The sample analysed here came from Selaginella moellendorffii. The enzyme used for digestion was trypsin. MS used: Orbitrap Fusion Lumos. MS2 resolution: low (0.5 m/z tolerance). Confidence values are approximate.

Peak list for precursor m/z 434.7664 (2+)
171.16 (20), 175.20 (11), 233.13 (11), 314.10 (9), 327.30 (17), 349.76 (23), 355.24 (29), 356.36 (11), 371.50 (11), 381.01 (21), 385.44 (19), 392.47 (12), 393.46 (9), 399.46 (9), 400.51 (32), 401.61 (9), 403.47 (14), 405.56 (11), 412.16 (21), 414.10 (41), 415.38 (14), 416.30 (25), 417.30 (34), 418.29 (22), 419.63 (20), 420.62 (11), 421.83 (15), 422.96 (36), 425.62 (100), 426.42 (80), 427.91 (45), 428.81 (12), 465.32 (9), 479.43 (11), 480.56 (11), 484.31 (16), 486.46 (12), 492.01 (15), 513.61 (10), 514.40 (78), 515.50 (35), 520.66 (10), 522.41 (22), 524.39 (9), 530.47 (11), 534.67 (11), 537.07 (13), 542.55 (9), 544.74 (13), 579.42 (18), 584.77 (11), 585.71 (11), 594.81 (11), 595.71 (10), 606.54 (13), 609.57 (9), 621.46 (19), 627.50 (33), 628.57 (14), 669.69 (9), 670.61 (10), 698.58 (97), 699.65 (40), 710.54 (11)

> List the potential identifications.
1. VAAIELPR	95%

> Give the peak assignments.
171.16 [b2]; 175.20 [y1]; 355.24 [b4]; 385.44 [y3]; 425.62 [precursor-18^2]; 484.31 [b5]; 514.40 [y4]; 515.50 [y4 13C]; 579.42 [b6-18]; 627.50 [y5]; 628.57 [y5 13C]; 698.58 [y6]; 699.65 [y6 13C]

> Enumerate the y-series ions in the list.
y1, y3, y4, y5 and y6.